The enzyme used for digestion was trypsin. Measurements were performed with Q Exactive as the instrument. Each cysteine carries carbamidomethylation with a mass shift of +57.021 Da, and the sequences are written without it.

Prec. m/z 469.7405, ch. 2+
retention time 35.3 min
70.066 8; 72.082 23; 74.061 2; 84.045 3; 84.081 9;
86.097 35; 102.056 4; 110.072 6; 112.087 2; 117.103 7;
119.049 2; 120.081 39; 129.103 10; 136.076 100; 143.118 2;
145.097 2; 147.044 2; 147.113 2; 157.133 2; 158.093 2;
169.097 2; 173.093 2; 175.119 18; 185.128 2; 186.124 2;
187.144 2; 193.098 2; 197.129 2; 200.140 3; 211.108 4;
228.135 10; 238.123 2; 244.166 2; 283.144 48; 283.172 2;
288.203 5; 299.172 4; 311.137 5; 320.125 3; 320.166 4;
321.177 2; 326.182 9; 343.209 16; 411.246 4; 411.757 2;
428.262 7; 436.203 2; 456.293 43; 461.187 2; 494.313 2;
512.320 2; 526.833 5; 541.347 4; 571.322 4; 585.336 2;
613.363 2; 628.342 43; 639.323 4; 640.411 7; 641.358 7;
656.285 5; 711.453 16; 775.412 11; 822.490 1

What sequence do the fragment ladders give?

The precursor ion at m/z 469.7405 carries charge 2+, so its neutral mass is 937.466 Da.

Beginning at water plus a proton (19.018), read the y ions from the C-terminus:
y1 175.119: +156.101 = R
y3 343.209: +168.090 = a gap (could be A + P, in either order)
y4 456.293: +113.084 = L/I
y5 571.322: +115.029 = D
y6 628.342: +57.020 = G
y7 775.412: +147.070 = F
From: last y ion; to: whole peptide (MH+); difference: 163.06 = Y

Combined: YFGDL[168.090]R. These steps give only the mass of each gap. I and L are not distinguished.

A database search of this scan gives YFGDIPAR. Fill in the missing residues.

168.090 = PA (calculated 168.090)
Total: 937.466 Da calculated, 937.466 Da from the precursor.

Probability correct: 0.99
Explained peaks: y1 (175.119), y3 (343.209), y4 (456.293), y5 (571.322), y6 (628.342), y7 (775.412), b2 (311.137), y1-NH3 (158.093), y3-NH3 (326.182), a2 (283.144), int. PA (169.097), int. FGD (320.125), immonium P (70.066), immonium L/I (86.097), immonium R-NH3 (112.087), immonium F (120.081), immonium Y (136.076)